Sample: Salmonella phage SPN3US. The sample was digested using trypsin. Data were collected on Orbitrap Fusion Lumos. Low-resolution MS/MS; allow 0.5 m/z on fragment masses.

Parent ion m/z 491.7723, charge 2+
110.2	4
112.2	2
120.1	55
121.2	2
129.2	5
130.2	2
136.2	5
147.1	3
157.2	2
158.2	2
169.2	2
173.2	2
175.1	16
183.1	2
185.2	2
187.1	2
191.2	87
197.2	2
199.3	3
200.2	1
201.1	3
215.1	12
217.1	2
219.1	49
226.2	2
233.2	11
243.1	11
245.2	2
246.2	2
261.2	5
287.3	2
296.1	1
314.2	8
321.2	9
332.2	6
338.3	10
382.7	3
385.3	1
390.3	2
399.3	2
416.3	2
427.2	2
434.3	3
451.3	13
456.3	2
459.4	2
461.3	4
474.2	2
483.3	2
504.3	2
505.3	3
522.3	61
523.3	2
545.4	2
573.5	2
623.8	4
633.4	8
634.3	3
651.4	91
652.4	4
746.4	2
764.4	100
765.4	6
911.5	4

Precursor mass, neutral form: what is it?
981.530 Da, i.e. (m/z − 1.00728) × 2.

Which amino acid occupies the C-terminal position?
R, that is, arginine.

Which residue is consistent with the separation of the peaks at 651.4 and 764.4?
Measured gap 113.0 versus residue mass 113.1: a match to leucine or isoleucine (L/I).

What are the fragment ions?
120.1 [Imm-F] | 136.2 [Imm-Y] | 157.2 [y1-H2O] | 175.1 [y1] | 191.2 [a2] | 201.1 [b2-H2O] | 219.1 [b2] | 314.2 [b3-H2O] | 321.2 [y2-NH3] | 332.2 [b3] | 338.3 [y2] | 382.7 [y6++] | 434.3 [y3-NH3] | 451.3 [y3] | 461.3 [b4] | 505.3 [y4-NH3] | 522.3 [y4] | 523.3 [y4 isotope] | 633.4 [y5-H2O] | 651.4 [y5] | 652.4 [y5 isotope] | 764.4 [y6] | 765.4 [y6 isotope] | 911.5 [y7]

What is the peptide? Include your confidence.
AFLEALYR (almost certain)